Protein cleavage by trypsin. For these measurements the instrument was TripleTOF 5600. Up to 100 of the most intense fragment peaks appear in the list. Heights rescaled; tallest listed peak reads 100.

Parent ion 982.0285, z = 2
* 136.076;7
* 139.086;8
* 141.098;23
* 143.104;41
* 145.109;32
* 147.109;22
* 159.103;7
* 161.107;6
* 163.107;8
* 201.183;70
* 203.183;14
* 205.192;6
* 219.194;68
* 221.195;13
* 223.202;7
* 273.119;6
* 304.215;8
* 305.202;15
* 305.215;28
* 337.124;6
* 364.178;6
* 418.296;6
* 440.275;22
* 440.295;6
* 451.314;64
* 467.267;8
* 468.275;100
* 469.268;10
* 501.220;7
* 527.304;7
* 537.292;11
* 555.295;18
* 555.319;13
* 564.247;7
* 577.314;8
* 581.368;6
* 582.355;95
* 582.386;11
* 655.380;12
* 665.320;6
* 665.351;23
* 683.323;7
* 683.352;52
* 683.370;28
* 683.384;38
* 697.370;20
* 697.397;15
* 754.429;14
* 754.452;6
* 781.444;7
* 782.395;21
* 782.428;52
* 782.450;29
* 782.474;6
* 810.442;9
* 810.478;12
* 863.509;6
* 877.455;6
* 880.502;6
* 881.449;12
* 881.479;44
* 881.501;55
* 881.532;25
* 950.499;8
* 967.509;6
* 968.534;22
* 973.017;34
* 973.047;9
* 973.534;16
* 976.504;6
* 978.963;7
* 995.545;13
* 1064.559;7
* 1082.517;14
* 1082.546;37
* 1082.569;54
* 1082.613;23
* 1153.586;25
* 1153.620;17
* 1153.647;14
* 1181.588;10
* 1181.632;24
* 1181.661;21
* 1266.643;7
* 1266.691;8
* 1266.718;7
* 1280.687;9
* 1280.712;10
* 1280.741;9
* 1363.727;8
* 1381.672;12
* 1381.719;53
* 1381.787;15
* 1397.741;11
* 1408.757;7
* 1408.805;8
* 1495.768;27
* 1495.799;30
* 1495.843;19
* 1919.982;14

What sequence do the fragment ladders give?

With a charge of 2+, the precursor at m/z 982.0285 amounts to 1962.042 Da as a neutral molecule.

Reading the y ions from the C-terminus, with water plus a proton (19.018) as the start:
y1 451.314: +432.296 = K(+304.21)
y2 582.355: +131.041 = M
y3 697.397: +115.042 = D
y4 810.478: +113.081 = L/I
y6 995.545: +185.067 = a gap that may be A + N, or G + Q (this step gives no order)
y8 1181.661: +186.116 = a gap that may be S + V (this step gives no order)
y9 1280.712: +99.051 = V
y10 1408.757: +128.045 = Q
y11 1495.799: +87.042 = S
From the final y ion to the whole peptide (MH+): 467.25 = Y with the terminal +304.21

b series, reading in from the N-terminus, initial value a proton (1.007):
b1 468.275: +467.268 = Y with the terminal +304.21
b2 555.319: +87.044 = S
b3 683.370: +128.051 = Q
b4 782.428: +99.058 = V
b5 881.501: +99.073 = V
b6 968.534: +87.033 = S
b7 1082.569: +114.035 = N
b8 1153.620: +71.051 = A
b9 1266.691: +113.071 = L/I
b10 1381.719: +115.028 = D
What remains between the final b ion and the whole peptide (MH+, less water)? 563.32 = a gap, not read here

The matching sequence is [iTRAQ8plex]-YSQVVSNALDMK[iTRAQ8plex], which has a calculated mass of 1962.071 Da. These steps cannot tell L from I.

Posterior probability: 0.99
Fragment matches:
| m/z | ion |
|---|---|
| 451.314 | y1 |
| 582.355 | y2 |
| 697.397 | y3 |
| 810.478 | y4 |
| 995.545 | y6 |
| 1181.661 | y8 |
| 1280.712 | y9 |
| 1408.757 | y10 |
| 1495.799 | y11 |
| 468.275 | b1 |
| 555.319 | b2 |
| 683.370 | b3 |
| 782.428 | b4 |
| 881.501 | b5 |
| 968.534 | b6 |
| 1082.569 | b7 |
| 1153.620 | b8 |
| 1266.691 | b9 |
| 1381.719 | b10 |
| 537.292 | b2-18 |
| 665.351 | b3-18 |
| 863.509 | b5-18 |
| 1064.559 | b7-18 |
| 1363.727 | b10-18 |
| 1495.768 | b11-17 |
| 440.275 | a1 |
| 527.304 | a2 |
| 655.380 | a3 |
| 973.047 | prec-18^2+ |
| 973.534 | prec-17^2+ |
| 273.119 | internal SNA |
| 136.076 | Imm-Y |